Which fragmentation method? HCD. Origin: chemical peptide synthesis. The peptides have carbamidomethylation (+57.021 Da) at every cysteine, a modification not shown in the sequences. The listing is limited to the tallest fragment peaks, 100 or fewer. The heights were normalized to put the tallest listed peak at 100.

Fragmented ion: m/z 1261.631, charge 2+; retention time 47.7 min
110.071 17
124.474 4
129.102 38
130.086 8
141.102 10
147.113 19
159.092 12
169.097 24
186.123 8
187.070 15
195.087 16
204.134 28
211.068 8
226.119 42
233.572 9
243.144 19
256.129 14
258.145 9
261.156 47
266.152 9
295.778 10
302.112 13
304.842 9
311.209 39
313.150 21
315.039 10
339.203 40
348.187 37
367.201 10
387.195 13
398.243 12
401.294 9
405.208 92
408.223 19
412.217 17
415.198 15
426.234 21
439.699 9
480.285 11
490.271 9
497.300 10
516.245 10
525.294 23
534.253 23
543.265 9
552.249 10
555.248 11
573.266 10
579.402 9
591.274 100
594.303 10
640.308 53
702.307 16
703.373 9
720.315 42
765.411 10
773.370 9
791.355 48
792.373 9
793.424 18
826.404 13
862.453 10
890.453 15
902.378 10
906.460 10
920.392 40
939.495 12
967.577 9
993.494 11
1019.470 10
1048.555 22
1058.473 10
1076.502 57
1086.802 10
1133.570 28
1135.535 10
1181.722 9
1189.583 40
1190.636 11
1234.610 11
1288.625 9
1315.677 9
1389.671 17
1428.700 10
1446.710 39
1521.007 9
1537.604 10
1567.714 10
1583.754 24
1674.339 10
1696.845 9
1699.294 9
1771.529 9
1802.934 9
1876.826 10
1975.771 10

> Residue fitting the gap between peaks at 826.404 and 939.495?
The difference is 113.091, which corresponds to leucine or isoleucine (L/I), residue mass 113.084.

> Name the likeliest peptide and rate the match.
VSPAGLWDLHGTVLGVEAEGEGSGGK
Confidence: almost certain
Close rivals: none in contention

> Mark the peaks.
110.071 (immonium H) | 129.102 (y1-H2O) | 130.086 (y1-NH3) | 147.113 (y1) | 159.092 (immonium W) | 169.097 (b2-H2O) | 186.123 (y2-H2O) | 187.070 (internal EG) | 195.087 (internal HG) | 204.134 (y2) | 226.119 (internal PAG) | 243.144 (y3-H2O) | 256.129 (internal SPA) | 258.145 (internal GTV) | 261.156 (y3) | 266.152 (b3-H2O) | 302.112 (internal WD) | 313.150 (internal SPAG) | 339.203 (internal PAGL) | 348.187 (y4) | 387.195 (y5-H2O) | 405.208 (y5) | 412.217 (b5) | 415.198 (internal LWD) | 516.245 (y6-H2O) | 525.294 (b6) | 534.253 (y6) | 573.266 (y7-H2O) | 591.274 (y7) | 640.308 (internal PAGLWD) | 702.307 (y8-H2O) | 720.315 (y8) | 791.355 (y9) | 792.373 (y17^2) | 826.404 (b8) | 902.378 (y10-H2O) | 906.460 (y19^2) | 920.392 (y10) | 939.495 (b9) | 1019.470 (y11) | 1058.473 (y12-H2O) | 1076.502 (y12) | 1133.570 (b11) | 1189.583 (y13) | 1234.610 (b12) | 1288.625 (y14) | 1315.677 (b13-H2O) | 1389.671 (y15) | 1428.700 (y16-H2O) | 1446.710 (y16) | 1583.754 (y17) | 1696.845 (y18) | 1802.934 (b18)